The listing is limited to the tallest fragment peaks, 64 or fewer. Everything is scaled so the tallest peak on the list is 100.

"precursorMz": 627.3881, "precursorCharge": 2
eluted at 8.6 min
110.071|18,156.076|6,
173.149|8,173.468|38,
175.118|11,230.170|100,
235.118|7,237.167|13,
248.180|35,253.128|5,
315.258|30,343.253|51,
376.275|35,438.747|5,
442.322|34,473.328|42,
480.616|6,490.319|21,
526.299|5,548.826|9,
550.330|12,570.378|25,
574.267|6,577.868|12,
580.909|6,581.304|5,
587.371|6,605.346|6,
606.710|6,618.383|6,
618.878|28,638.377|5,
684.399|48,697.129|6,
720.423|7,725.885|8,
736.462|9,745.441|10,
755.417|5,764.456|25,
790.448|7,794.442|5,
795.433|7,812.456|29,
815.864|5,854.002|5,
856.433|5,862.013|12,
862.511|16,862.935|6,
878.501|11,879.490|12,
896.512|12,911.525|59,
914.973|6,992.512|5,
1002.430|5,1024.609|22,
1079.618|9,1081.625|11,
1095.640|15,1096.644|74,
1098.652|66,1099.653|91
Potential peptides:
  [TMT6plex]-IVQGHNK[TMT6plex] (confidence 0.95)
Molecular formula: C50[13C]8H98N14[15N]2O14
Theoretical neutral mass: 1252.7658 Da
Share of listed intensity explained: 44%
Cleavages seen: 5 of 6
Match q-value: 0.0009
Source protein: Putative actin cortical patch component protein (CTHT_0046070, G0S9J1)
Position in protein: 320-326
Measured neutral mass: 1252.762 Da
Residues the ladder does not order: G4-H5
Peak identities:
y1	376.275
y2	490.319
y4	684.399
y5	812.456
y6	911.525
b1	343.253
b2	442.322
b3	570.378
b5	764.456
b6	878.501
y5-NH3	795.433
a1	315.258
a5	736.462
precursor-H2O 2+	618.383
precursor-NH3 2+	618.878
imm. H	110.071
intact tag	230.170

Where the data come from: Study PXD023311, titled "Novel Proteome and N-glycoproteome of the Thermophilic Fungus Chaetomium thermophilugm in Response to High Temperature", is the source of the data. The specimen is from Thermochaetoides thermophila. Enzyme: trypsin. Setup: Q Exactive Plus, HCD.